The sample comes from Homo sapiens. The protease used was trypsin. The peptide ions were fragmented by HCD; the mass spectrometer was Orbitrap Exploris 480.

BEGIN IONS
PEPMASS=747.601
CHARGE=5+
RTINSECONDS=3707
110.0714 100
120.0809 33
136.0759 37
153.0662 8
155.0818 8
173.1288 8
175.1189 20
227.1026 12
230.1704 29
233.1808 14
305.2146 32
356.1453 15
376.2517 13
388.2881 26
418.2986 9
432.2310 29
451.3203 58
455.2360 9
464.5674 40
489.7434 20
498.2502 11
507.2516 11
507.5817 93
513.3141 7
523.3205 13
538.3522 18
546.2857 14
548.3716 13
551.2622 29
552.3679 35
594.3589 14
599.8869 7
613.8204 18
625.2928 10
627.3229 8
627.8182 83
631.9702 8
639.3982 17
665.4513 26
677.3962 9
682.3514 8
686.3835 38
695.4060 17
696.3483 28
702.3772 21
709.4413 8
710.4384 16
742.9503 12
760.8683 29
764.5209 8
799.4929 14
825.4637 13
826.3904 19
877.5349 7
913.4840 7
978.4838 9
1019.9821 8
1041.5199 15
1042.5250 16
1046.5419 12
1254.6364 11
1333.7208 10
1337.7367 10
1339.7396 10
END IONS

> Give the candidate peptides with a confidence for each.
(tmtpro)-TREGN(deam)DLYHEMIESGVINLK(tmtpro)DATSK(tmtpro) (probable, 95%)

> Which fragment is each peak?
{"immonium H": 110.0714, "immonium Y": 136.0759, "intact tag": 305.2146, "b(5)++": 432.2310, "y(1)": 451.3203, "b(9)+++": 464.5674, "b(6)++": 489.7434, "b(10)+++": 507.5817, "y(2)": 538.3522, "b(7)++": 546.2857, "b(11)+++": 551.2622, "b(8)++": 627.8182, "b(13)+++": 631.9702, "y(3)": 639.3982, "b(9)++": 696.3483, "y(4)": 710.4384, "y(8)++": 742.9503, "b(10)++": 760.8683, "y(9)++": 799.4929, "y(5)": 825.4637, "b(11)++": 826.3904, "y(11)++": 877.5349, "b(6)": 978.4838, "b(8)": 1254.6364}